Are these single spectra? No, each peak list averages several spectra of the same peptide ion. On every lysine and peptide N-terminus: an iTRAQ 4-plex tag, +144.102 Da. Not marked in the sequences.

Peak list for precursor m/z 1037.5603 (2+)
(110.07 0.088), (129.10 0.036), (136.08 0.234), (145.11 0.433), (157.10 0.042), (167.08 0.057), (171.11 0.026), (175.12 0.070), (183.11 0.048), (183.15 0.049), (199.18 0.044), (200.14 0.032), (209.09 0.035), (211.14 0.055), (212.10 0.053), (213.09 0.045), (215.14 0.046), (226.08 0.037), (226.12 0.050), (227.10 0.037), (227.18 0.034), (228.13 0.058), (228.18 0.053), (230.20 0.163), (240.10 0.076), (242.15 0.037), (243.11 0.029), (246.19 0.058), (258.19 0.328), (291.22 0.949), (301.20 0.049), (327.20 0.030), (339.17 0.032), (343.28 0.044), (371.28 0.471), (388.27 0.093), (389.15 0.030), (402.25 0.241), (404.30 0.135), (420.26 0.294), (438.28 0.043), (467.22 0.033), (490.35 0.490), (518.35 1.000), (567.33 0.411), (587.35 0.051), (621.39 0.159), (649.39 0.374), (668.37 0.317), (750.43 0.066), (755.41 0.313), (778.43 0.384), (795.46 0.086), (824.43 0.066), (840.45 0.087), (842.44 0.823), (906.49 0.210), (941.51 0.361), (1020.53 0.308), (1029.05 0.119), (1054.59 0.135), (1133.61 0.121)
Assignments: 291.22 [y1]; 420.26 [y2]; 567.33 [y3]; 668.37 [y4]; 755.41 [y5]; 842.44 [y6]; 941.51 [y7]; 1054.59 [y8]; 258.19 [b1]; 371.28 [b2]; 518.35 [b3]; 649.39 [b4]; 778.43 [b5]; 906.49 [b6]; 1020.53 [b7]; 1133.61 [b8]; 402.25 [y2-H2O]; 824.43 [y6-H2O]; 230.20 [a1]; 343.28 [a2]; 490.35 [a3]; 621.39 [a4]; 750.43 [a5]; 1029.05 [prec-NH3(2+)]; 200.14 [internal NL-CO]; 228.13 [internal NL]; 243.11 [internal QN]; 327.20 [internal NLV]; 389.15 [internal MEQ]; 145.11 [intact tag]
Match: LLFMEQNLVSSTFEK - 0.99
Mods: only the fixed ones | Calculated mass: 2073.1060 Da | Cleavages seen: 14 of 14 | Stretches of unproven order: none

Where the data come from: Taxon: Plasmodium falciparum. The technique used to fragment the peptides was HCD.